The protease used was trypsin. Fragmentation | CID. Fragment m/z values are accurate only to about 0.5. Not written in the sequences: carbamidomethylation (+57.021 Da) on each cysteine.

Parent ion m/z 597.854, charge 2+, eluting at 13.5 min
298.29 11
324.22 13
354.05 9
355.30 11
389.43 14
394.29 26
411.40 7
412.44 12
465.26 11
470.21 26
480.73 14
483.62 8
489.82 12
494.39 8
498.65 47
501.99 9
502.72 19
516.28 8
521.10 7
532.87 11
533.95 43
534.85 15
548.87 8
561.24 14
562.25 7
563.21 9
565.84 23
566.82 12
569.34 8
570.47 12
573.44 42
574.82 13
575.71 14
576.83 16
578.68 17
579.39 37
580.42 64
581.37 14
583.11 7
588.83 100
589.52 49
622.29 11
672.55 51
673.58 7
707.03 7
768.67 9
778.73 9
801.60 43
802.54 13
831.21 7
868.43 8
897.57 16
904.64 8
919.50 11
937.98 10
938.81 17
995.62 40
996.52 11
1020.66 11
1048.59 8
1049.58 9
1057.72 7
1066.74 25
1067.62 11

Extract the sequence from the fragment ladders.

The precursor, m/z 597.854 with charge state 2+, has neutral mass 1193.693 Da.

y fragments, read from the C-terminus, starting with one water and one proton (19.018):
y ion 389.43: +370.41 = an unresolved gap
y ion 573.44: +184.01 = perhaps A + L/I, or P + S (order unknown)
y ion 672.55: +99.11 = V
y ion 801.60: +129.05 = E
y ion 995.62: +194.02 = perhaps G + H, or P + P (order unknown)
y ion 1066.74: +71.12 = A
The last y ion falls 127.96 short of MH+, which corresponds to K/Q

b ladder (N-terminus first), start = proton (1.007):
b ion 394.29: +393.28 = an unresolved gap
b ion 919.50: +525.21 = an unresolved gap
b ion 1020.66: +101.16 = T
Remaining mass between the last b ion and MH+ - H2O: 156.03 = R

Between the cleavages of b 919.50 and y 389.43, by the precursor mass: 113.22 = L/I

Result: (K/Q)A[194.02]EV[184.01]LTR, incomplete where a mass is shown. I and L are not distinguished.

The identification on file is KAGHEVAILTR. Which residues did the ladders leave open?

GH weighs 194.080, for the gap of 194.02.
AI weighs 184.121, for the gap of 184.01.
Its calculated mass is 1193.688 Da, and the precursor gives 1193.693.

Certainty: high, 99%
Labelled peaks: y3 (389.43), b4 (394.29), y9 2+ (498.65), y10 2+ (533.95), y5 (573.44), prec-H2O 2+ (588.83), y6 (672.55), y6 iso1 (673.58), y7 (801.60), y7 iso1 (802.54), b9 (919.50), y9 (995.62), y9 iso1 (996.52), b10 (1020.66), y10-H2O (1048.59), y10 (1066.74), y10 iso1 (1067.62)